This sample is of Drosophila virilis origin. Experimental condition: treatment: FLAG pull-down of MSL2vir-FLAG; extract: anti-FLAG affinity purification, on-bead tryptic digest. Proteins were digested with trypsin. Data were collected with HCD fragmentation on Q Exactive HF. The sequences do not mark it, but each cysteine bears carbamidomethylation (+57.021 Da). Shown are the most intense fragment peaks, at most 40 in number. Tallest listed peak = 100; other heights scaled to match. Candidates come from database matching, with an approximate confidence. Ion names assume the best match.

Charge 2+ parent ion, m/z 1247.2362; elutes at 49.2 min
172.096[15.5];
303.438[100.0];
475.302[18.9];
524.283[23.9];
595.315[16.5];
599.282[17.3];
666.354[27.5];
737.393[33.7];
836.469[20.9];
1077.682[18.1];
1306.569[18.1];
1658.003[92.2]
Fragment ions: 1077.68 is y11, 1658.00 is y18, 524.28 is b7, 595.32 is b8, 666.35 is b9, 737.39 is b10, 836.47 is b11
Sequences that fit:
1. APAAAAAAAAVPAAAAAKPAAKPAVAKPK (low)